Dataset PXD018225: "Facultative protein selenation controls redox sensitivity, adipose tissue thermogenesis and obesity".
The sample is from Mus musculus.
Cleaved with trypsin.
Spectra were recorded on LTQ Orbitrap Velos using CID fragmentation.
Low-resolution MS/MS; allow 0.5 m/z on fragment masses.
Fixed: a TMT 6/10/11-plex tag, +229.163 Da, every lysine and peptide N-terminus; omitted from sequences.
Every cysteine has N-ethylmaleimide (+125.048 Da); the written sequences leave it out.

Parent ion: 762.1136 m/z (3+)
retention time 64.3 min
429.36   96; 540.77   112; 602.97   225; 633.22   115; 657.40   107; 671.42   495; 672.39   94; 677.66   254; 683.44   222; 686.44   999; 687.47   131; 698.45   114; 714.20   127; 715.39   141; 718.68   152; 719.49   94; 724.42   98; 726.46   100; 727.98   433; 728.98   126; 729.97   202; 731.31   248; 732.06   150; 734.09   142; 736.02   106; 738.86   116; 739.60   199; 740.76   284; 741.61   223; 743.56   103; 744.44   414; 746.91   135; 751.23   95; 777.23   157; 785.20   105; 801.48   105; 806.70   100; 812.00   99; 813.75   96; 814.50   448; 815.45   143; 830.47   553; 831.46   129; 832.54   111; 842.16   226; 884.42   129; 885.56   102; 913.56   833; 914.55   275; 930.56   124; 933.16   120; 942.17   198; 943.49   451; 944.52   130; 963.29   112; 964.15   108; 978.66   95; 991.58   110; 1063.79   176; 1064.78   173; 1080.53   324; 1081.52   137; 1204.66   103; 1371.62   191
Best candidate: VLGLAMVPGHHIVSIEVQR [99%]
Modifications: only the fixed ones; Molecular formula: C100[13C]4H175N28[15N]O26S; Theoretical neutral mass: 2283.3088 Da; Precursor error: +4.4 ppm; Intensity explained: 57%; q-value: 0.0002; Organism: Mus musculus; Residues whose order the peaks leave open: L2-A5, P8-H10, S14-E16, Q18-R19
Peak assignments:
y9++ 540.77
b10++ 602.97
b11++ 671.42
b5+ 683.44
y12++ 686.44
b12++ 727.98
y6+ 731.31
y13++ 736.02
y14++ 801.48
b14-H2O++ 812.00
b6+ 814.50
b6+ M+1 815.45
y7+ 830.47
y7+ M+1 831.46
b7+ 913.56
b7+ M+1 914.55
b16-H2O++ 933.16
b16++ 942.17
y8+ 943.49
y8+ M+1 944.52
y18++ 978.66
b17++ 991.58
y9+ 1080.53
y9+ M+1 1081.52
b10+ 1204.66
y12+ 1371.62